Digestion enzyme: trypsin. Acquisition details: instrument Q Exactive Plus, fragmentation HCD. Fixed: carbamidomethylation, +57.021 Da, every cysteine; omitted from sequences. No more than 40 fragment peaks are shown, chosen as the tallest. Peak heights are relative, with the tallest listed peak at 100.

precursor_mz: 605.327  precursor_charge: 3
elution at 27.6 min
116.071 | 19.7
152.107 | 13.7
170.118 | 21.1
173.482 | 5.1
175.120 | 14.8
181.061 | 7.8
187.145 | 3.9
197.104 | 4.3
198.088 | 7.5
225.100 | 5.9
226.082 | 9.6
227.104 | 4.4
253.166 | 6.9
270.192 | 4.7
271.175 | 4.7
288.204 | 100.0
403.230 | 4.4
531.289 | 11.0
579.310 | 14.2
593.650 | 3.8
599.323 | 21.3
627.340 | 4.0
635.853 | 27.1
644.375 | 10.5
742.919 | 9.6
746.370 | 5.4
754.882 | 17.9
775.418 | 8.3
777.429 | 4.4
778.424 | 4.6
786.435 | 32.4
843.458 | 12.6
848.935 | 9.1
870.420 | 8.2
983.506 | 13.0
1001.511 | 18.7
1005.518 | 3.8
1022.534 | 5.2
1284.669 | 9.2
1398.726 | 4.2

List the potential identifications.
QNSK(hib)LRPEMLQDLR [0.90]

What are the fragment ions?
175.120 = y1 +R, 288.204 = y2 +L, 403.230 = y3 +D, 531.289 = y4 +Q, 644.375 = y5 +L, 775.418 = y6 +M, 1001.511 = y8 +PE, 579.310 = y9(2+) +R, 635.853 = y10(2+) +L, 742.919 = y11(2+) +K(hib), 786.435 = y12(2+) +S, 843.458 = y13(2+) +N, 270.192 = y2-H2O, 271.175 = y2-NH3, 983.506 = y8-H2O, 777.429 = y12-H2O(2+), 225.100 = b2-H2O, 226.082 = b2-NH3, 1022.534 = b8-NH3, 754.882 = b12-H2O(2+), 599.323 = parent-H2O(3+), 227.104 = internal PE

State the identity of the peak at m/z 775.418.
m/z 775.418: y6, the last 6 residues (MLQDLR), charge 1+.

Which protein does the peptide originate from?
Neuron-specific calcium-binding protein hippocalcin (Hpca, P84075), residues 4 to 17.

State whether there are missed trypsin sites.
Count: 0.

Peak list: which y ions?
y1, y2, y3, y4, y5, y6, y8, y9, y10, y11, y12 and y13.